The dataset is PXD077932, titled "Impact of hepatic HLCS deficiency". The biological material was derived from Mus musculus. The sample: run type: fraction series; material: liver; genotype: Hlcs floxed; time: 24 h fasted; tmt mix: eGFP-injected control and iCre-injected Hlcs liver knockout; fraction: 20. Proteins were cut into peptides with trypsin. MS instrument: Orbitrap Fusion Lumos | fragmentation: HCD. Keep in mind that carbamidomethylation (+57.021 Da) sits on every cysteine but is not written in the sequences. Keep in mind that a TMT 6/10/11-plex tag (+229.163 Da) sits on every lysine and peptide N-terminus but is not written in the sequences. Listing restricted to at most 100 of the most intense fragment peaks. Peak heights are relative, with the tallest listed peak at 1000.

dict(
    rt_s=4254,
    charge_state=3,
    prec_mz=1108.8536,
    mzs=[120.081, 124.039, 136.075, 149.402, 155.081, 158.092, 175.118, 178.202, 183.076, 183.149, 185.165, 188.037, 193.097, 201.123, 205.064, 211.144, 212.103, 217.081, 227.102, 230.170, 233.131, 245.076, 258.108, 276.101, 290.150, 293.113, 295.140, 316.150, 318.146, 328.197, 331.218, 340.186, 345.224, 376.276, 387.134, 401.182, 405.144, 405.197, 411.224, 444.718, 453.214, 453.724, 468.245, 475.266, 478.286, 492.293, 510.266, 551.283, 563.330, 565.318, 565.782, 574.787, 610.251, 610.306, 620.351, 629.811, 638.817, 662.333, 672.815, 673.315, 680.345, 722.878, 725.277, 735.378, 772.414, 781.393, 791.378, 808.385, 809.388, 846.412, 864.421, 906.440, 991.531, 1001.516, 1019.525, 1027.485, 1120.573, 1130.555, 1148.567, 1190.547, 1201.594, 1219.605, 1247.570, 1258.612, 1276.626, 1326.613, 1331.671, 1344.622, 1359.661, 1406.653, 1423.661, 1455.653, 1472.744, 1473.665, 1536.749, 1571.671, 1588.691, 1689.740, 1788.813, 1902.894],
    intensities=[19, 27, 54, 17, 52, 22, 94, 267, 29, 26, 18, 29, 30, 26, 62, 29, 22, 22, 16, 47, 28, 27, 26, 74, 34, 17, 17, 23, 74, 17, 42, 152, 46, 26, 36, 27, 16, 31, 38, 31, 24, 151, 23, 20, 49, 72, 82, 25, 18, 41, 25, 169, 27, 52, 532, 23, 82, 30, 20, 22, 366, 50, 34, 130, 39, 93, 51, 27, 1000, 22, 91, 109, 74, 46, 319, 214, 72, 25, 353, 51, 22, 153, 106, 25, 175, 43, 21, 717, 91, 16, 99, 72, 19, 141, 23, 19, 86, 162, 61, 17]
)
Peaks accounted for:
  175.118 y1
  345.224 y3
  492.293 y4
  563.330 y5
  620.351 y6
  735.378 y7
  864.421 y8
  1027.485 y9
  1190.547 y10
  1247.570 y11
  1344.622 y12
  672.815 y12^2
  1473.665 y13
  1588.691 y14
  1689.740 y15
  1788.813 y16
  331.218 b1
  478.286 b2
  565.318 b3
  680.345 b4
  809.388 b5
  906.440 b6
  1019.525 b7
  1148.567 b8
  1219.605 b9
  1276.626 b10
  1423.661 b11
  1536.749 b12
  158.092 y1-NH3
  328.197 y3-NH3
  475.266 y4-NH3
  846.412 y8-H2O
  1326.613 y12-H2O
  1455.653 y13-H2O
  1571.671 y14-NH3
  662.333 b4-H2O
  791.378 b5-H2O
  1001.516 b7-H2O
  1130.555 b8-H2O
  1201.594 b9-H2O
  1258.612 b10-H2O
  1359.661 b11-CH4SO
  1472.744 b12-CH4SO
  781.393 a5
  991.531 a7
  1120.573 a8
  155.081 int PG
  183.149 int PL-CO
  201.123 int VT
  205.064 int GM(ox)
  211.144 int PL
  217.081 int TD
  227.102 int EP
  245.076 int DE
  258.108 int EAG
  276.101 int AGM(ox)
  293.113 int YE
  316.150 int VTD
  318.146 int GM(ox)I
  340.186 int EPL
  405.144 int EAGM(ox)
  411.224 int PLEA
  468.245 int PLEAG
  610.251 int PGYYE
  725.277 int PGYYED
  120.081 immonium F
  136.075 immonium Y
  230.170 whole tag
  673.315 y12^2 iso1
Best candidate: TFSDEPLEAGM(ox)IVTDEPGYYEDGAFGIR (0.99)
PTMs: oxidation on M11 | Formula: C145[13C]4H219N32[15N]O51S | Intensity explained: 82% | Species: Mus musculus | Residues whose order the peaks leave open: G26-I27